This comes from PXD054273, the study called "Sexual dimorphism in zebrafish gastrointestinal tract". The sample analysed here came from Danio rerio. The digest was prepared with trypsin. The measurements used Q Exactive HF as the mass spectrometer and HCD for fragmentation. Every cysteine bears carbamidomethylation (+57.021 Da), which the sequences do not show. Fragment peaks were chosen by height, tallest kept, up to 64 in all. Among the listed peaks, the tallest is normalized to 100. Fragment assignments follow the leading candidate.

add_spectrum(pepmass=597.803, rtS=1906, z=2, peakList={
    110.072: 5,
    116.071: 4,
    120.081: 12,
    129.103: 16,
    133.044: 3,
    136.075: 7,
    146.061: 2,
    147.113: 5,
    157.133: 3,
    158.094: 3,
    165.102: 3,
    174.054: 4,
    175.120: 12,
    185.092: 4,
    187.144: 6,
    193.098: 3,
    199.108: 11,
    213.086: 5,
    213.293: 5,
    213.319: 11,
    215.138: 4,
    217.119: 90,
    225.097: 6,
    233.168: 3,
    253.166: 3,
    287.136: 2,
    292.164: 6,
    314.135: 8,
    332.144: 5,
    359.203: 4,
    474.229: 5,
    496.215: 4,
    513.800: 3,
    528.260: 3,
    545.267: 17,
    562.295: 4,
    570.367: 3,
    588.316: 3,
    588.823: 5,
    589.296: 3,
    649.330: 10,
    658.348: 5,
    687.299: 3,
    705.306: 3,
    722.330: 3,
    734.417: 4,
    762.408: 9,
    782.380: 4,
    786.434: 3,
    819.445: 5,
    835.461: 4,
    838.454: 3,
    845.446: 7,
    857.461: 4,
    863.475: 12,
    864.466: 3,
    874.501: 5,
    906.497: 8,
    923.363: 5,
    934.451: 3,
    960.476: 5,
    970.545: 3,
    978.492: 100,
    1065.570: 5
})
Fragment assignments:
* 217.119 = y(2)
* 332.144 = y(3)
* 562.295 = b(4)
* 649.330 = b(5)
* 762.408 = b(6)
* 863.475 = b(7)
* 978.492 = b(8)
* 199.108 = y(2)-H2O
* 314.135 = y(3)-H2O
* 528.260 = y(5)-H2O
* 253.166 = b(2)-NH3
* 545.267 = b(4)-NH3
* 845.446 = b(7)-H2O
* 960.476 = b(8)-H2O
* 734.417 = a(6)
* 589.296 = precursor-NH3^2
* 185.092 = int(DP-CO)
* 187.144 = int(LT-CO)
* 213.086 = int(DP)
* 215.138 = int(LT)
* 136.075 = immonium Y
Likeliest peptide: IRYESLTDPT, 0.99
Molecular formula: C52H83N13O19; Bond coverage: 5 of 9; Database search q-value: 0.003; Order not fixed by the main ion series: I1-E4, P9-T10